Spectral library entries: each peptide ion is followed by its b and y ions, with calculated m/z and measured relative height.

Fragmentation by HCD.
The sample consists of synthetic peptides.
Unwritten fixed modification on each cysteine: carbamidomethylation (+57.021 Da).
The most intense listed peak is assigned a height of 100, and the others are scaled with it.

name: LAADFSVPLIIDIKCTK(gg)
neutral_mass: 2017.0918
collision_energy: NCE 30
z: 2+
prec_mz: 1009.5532
MZ: [185.128, 256.166, 371.193, 518.261, 605.293, 650.329, 657.876, 704.361, 763.413, 878.440, 991.524, 1104.608, 1217.692, 1314.745, 1413.813, 1500.845]
I: [7, 3, 9, 3, 5, 13, 4, 5, 9, 12, 13, 7, 4, 100, 6, 8]
ann: ["b2", "b3", "b4", "b5", "b6", "y4", "y10²⁺", "b7", "y5", "y6", "y7", "y8", "y9", "y10", "y11", "y12"]

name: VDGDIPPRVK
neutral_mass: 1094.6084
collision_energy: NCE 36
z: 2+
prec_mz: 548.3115
MZ: [147.113, 215.103, 272.124, 298.698, 387.151, 402.282, 499.335, 596.388, 709.472, 824.499, 881.520, 996.547]
I: [8, 17, 6, 7, 23, 3, 9, 100, 24, 2, 14, 12]
ann: ["y1", "b2", "b3", "y5²⁺", "b4", "y3", "y4", "y5", "y6", "y7", "y8", "y9"]

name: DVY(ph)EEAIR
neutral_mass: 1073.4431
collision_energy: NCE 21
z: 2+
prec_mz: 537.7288
MZ: [175.119, 215.103, 288.203, 359.240, 430.681, 458.132, 480.215, 488.283, 587.175, 617.325, 716.217, 787.255, 860.355, 900.339]
I: [11, 35, 6, 10, 2, 13, 7, 9, 4, 17, 4, 5, 100, 3]
ann: ["y1", "b2", "y2", "y3", "y6²⁺", "b3", "y7²⁺", "y4", "b4", "y5", "b5", "b6", "y6", "b7"]

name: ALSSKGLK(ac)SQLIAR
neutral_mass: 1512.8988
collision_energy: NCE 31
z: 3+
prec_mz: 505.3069
MZ: [175.119, 185.128, 246.156, 359.240, 472.324, 578.364, 600.383, 621.880, 657.393, 665.396, 687.415, 721.938, 857.520, 970.604, 1027.626]
I: [10, 21, 9, 18, 21, 25, 11, 13, 4, 100, 33, 7, 14, 6, 31]
ann: ["y1", "b2", "y2", "y3", "y4", "y10²⁺", "y5", "y11²⁺", "b7", "y12²⁺", "y6", "y13²⁺", "y7", "y8", "y9"]

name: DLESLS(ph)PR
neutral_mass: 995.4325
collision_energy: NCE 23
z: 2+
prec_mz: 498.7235
MZ: [175.119, 229.118, 272.172, 358.161, 384.668, 439.170, 441.210, 445.193, 552.254, 639.286, 768.329]
I: [4, 69, 25, 25, 9, 19, 6, 7, 17, 84, 100]
ann: ["y1", "b2", "y2", "b3", "y6²⁺", "y3", "y7²⁺", "b4", "y4", "y5", "y6"]

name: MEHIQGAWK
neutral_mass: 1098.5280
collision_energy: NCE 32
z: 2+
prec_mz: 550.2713
MZ: [147.113, 261.090, 333.192, 398.149, 404.229, 420.230, 461.251, 484.751, 511.233, 589.309, 639.292, 696.313, 702.393, 767.350, 839.452, 953.430, 968.495]
I: [34, 7, 25, 55, 5, 100, 21, 11, 13, 31, 8, 8, 45, 23, 30, 4, 9]
ann: ["y1", "b2", "y2", "b3", "y3", "y7²⁺", "y4", "y8²⁺", "b4", "y5", "b5", "b6", "y6", "b7", "y7", "b8", "y8"]

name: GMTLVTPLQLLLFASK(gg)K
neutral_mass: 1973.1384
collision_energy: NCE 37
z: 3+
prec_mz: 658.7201
MZ: [147.113, 189.069, 290.117, 347.698, 389.251, 403.201, 476.283, 547.320, 581.353, 603.317, 686.422, 694.388, 736.945, 807.472, 920.556, 941.512, 1033.641, 1054.597, 1161.699, 1274.783, 1371.836, 1472.884]
I: [8, 24, 32, 3, 34, 4, 56, 64, 1, 2, 12, 100, 7, 85, 53, 2, 30, 2, 15, 6, 13, 3]
ann: ["y1", "b2", "b3", "y5²⁺", "y2", "b4", "y3", "y4", "y9²⁺", "b6", "y11²⁺", "y5", "y12²⁺", "y6", "y7", "b9", "y8", "b10", "y9", "y10", "y11", "y12"]

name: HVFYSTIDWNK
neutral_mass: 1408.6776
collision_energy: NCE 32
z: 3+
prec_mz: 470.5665
MZ: [147.113, 237.135, 261.156, 338.177, 384.203, 447.235, 547.266, 562.262, 634.298, 675.346, 735.346, 776.394, 863.426, 963.457]
I: [11, 71, 44, 3, 53, 37, 36, 100, 8, 31, 9, 10, 3, 1]
ann: ["y1", "b2", "y2", "y5²⁺", "b3", "y3", "b4", "y4", "b5", "y5", "b6", "y6", "y7", "b8"]

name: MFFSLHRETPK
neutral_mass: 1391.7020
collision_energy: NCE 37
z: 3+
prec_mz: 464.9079
MZ: [147.113, 244.166, 279.116, 345.213, 384.212, 440.754, 474.256, 484.270, 557.804, 630.357, 631.338, 767.416, 880.500, 967.532, 1114.600]
I: [30, 100, 14, 14, 25, 24, 5, 51, 48, 25, 24, 65, 29, 68, 10]
ann: ["y1", "y2", "b2", "y3", "y6²⁺", "y7²⁺", "y4", "y8²⁺", "y9²⁺", "y5", "y10²⁺", "y6", "y7", "y8", "y9"]

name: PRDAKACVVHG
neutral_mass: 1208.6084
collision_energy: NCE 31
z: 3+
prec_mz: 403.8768
MZ: [185.098, 213.098, 254.161, 284.664, 286.136, 312.167, 320.182, 321.655, 369.188, 385.703, 400.198, 411.235, 421.221, 440.225, 449.732, 499.266, 568.320, 571.266, 639.357, 642.303, 898.456]
I: [5, 100, 13, 28, 7, 29, 43, 4, 79, 8, 21, 18, 21, 38, 60, 41, 40, 35, 13, 29, 6]
ann: ["b3²⁺", "y2", "b2", "b5²⁺", "y5²⁺", "y3", "b6²⁺", "y6²⁺", "b3", "y7²⁺", "b7²⁺", "y4", "y8²⁺", "b4", "b8²⁺", "b9²⁺", "b5", "y5", "b6", "y6", "b8"]